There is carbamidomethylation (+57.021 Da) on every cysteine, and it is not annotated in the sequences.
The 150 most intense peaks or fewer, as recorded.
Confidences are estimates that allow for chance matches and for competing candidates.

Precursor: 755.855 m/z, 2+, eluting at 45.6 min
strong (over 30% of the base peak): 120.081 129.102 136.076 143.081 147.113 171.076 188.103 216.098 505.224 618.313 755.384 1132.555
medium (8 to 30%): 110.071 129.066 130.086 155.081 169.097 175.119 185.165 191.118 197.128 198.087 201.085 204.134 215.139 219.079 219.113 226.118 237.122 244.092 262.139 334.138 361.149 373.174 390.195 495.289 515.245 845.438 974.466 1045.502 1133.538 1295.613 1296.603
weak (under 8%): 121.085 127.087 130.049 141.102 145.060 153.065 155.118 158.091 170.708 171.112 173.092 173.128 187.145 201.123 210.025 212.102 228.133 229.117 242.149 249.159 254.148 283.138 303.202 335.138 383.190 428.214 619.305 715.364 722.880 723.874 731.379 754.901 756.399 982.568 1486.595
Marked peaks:
| m/z | ion |
|---|---|
| 147.113 | y1 +K |
| 262.139 | y2 +D |
| 390.195 | y3 +Q |
| 505.224 | y4 +D |
| 618.313 | y5 +I |
| 731.379 | y6 +I |
| 845.438 | y7 +N |
| 974.466 | y8 +E |
| 1045.502 | y9 +A |
| 1132.555 | y10 +S |
| 1295.613 | y11 +Y |
| 216.098 | b2 +NT |
| 129.102 | y1-H2O |
| 130.086 | y1-NH3 |
| 373.174 | y3-NH3 |
| 198.087 | b2-H2O |
| 361.149 | b3-H2O |
| 188.103 | a2 |
| 173.092 | internal-AE-CO |
| 201.085 | internal-AE |
| 201.123 | internal-ID-CO |
| 228.133 | internal-NI |
| 229.117 | internal-ID |
| 244.092 | internal-EN |
| 428.214 | internal-AENI |
| 136.076 | imm Y |
Likeliest peptide: NTYSAENIIDQDK - 99%
Modified residues: none | Elemental formula: C63H99N17O26 | Calculated mass: 1509.6947 Da | Intensity explained: 52% | Cleavages seen: 11 of 12 | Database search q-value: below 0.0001 | Taxon: Phaeocystis antarctica | Residues the ladder does not order: N1-T2

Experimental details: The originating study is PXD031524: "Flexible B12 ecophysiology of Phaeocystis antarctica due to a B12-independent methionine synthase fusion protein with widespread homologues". Origin (species): Phaeocystis antarctica. Tryptic digests of culture proteins; trap and C18 reverse-phase nano-LC (140 min gradient) on a Q Exactive Orbitrap, data-dependent top-10 MS2, label-free. Protein cleavage by trypsin. Mass spectrometer used: Q Exactive.